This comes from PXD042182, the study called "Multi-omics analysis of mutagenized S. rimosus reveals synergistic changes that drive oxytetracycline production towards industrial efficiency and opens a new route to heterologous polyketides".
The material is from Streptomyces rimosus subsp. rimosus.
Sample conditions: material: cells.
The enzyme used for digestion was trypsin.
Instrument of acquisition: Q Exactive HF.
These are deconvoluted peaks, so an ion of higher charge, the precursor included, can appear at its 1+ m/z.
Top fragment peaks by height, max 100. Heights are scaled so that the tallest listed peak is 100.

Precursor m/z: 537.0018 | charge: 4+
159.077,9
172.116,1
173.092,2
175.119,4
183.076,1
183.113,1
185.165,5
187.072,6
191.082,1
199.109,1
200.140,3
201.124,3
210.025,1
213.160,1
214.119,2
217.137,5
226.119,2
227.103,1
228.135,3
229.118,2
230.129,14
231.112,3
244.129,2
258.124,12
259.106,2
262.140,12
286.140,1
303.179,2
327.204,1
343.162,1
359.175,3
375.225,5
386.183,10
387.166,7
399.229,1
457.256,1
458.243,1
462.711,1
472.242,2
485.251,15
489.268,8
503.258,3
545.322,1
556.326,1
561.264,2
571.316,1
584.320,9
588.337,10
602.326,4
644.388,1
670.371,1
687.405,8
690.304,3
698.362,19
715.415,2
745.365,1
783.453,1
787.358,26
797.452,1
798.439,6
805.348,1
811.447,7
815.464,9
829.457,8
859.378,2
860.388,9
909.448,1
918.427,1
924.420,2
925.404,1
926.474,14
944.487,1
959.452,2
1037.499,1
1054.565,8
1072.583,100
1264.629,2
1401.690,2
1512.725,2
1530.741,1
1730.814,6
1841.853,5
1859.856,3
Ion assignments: 175.119 is y1 +R | 303.179 is y2 +Q | 561.264 is y4 +EE | 690.304 is y5 +E | 787.358 is y6 +P | 924.420 is y7 +H | 462.711 is y7(2+) | 1037.499 is y8 +L | 1264.629 is y10 +NL | 1401.690 is y11 +H | 1530.741 is y12 +E | 1730.814 is y14 +AE | 1859.856 is y15 +E | 187.072 is b2 +DA | 286.140 is b3 +V | 1512.725 is y12-H2O | 1841.853 is y15-H2O | 159.077 is a2
Proposed sequence: DAVEAEEHNLLHPEEEQR (confidence 0.99)
Mods: none
Mass error: +0.5 ppm
Explained intensity: 17%
Bonds covered: 13 of 17
Source protein: Pyruvate dehydrogenase E1 component (aceE1, A0ABY3Z6V9)
Taxon: Streptomyces rimosus
Precursor neutral mass: 2143.978 Da